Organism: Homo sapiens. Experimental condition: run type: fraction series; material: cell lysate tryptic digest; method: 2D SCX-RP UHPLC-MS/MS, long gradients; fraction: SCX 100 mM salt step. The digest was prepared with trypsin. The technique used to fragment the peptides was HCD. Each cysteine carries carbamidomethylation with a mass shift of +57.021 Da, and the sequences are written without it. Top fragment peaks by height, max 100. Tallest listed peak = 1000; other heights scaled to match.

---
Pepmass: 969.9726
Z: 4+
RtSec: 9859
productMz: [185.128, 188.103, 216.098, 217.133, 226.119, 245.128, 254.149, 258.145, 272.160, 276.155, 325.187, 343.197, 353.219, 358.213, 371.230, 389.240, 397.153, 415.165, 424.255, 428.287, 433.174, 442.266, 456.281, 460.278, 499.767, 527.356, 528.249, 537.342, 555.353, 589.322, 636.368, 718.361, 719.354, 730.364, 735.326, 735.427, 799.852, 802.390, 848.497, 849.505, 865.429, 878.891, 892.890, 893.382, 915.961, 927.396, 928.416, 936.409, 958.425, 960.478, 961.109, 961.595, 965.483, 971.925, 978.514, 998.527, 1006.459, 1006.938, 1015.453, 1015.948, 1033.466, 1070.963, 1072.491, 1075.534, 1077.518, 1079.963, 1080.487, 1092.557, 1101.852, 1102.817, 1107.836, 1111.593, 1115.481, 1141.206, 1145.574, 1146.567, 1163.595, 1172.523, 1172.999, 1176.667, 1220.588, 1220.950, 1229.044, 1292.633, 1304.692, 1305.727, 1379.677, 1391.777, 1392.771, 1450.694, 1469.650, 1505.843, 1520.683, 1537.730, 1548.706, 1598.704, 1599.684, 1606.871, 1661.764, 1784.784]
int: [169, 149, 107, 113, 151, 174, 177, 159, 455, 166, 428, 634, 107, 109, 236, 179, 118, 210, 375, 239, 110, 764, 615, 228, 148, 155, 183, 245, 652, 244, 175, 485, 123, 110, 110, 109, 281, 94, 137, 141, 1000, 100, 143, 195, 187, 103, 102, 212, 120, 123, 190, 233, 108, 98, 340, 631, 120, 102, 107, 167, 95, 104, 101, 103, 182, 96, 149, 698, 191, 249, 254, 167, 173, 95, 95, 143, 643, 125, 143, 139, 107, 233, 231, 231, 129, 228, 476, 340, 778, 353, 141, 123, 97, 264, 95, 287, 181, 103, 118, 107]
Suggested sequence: AISALVPQGGPVLCRDEMEEWSASEANLFEEALEK selected as M+1
Reliability: strong
Close rivals: AISALVPQ[+0.9840]GGPVLCRDEMEEWSASEANLFEEALEK - very weak
Deamidation and a 13C precursor both add about 1 Da.
Mods: only the fixed ones | Elemental formula: C168H263N43O58S2 | Calculated mass: 3874.8394 Da | Intensity explained: 49% | Cleavages seen: 19 of 34 | Species: Homo sapiens | Observed mass: 3875.861 Da (M+1 peak)
Explained peaks (top candidate):
mz,ion
865.429,y7
442.266,y4-H2O
1092.557,y9
555.353,b6
1163.595,y10
343.197,b4
456.281,b5
718.361,y6
1379.677,y12
272.160,b3
325.187,b4-H2O
1450.694,y13
978.514,y8
1537.730,y14
1107.836,y29+++
537.342,b6-H2O
589.322,y5
428.287,a5
371.230,y3-H2O
1292.633,y11
460.278,y4
389.240,y3
254.149,b3-H2O
185.128,b2
276.155,y2
258.145,y2-H2O
527.356,a6
226.119,internal-PQ
1146.567,y10-NH3
1075.534,y9-NH3
1548.706,y27++
1145.574,y10-H2O